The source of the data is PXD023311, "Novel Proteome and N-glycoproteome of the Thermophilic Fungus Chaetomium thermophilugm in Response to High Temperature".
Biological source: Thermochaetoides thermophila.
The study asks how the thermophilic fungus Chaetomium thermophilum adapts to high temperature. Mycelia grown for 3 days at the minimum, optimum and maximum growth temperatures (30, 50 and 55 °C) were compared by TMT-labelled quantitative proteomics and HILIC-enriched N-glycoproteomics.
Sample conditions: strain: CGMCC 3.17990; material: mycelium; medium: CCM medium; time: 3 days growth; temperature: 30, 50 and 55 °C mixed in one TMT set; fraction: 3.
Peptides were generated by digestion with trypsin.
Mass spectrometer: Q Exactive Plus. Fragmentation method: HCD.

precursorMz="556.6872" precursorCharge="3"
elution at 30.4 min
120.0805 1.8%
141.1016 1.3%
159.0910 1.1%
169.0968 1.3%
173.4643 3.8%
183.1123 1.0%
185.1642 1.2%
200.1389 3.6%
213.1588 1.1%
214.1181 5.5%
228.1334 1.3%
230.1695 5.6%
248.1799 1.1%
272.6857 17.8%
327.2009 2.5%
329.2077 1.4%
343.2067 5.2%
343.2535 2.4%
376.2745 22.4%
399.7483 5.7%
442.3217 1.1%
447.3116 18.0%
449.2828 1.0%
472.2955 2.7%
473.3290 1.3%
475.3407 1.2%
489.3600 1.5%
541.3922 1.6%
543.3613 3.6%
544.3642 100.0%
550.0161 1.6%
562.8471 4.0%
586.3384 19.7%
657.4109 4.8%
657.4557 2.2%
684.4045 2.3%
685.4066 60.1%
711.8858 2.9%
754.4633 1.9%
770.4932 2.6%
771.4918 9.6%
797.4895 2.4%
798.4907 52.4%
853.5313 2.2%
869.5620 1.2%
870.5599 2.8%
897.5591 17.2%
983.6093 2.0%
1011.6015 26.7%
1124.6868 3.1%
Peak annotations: 141.1016 = PA-CO internal, 169.0968 = PA internal, 185.1642 = VL-CO internal, 200.1389 = NL-CO internal, 213.1588 = VL internal, 214.1181 = NV internal, 228.1334 = NL internal, 230.1695 = tag ion, 272.6857 = y3++, 327.2009 = NVL internal, 343.2535 = b1, 376.2745 = y1, 447.3116 = y2, 472.2955 = b2, 544.3642 = y3, 586.3384 = b3, 657.4109 = a4, 685.4066 = b4, 754.4633 = y5-NH3, 770.4932 = a5, 771.4918 = y5, 798.4907 = b5, 853.5313 = y6-NH3, 869.5620 = a6, 870.5599 = y6, 897.5591 = b6, 983.6093 = a7, 1011.6015 = b7, 1124.6868 = b8
Proposed peptide: [TMT6plex]-LENVLVNLPAK[TMT6plex] (0.99)
Monoisotopic mass: 1667.0387 Da; Precursor error: +0.6 ppm; Share of listed intensity explained: 89%; Bond coverage: 10 of 10; Taxon: Chaetomium thermophilum; Measured neutral mass: 1667.040 Da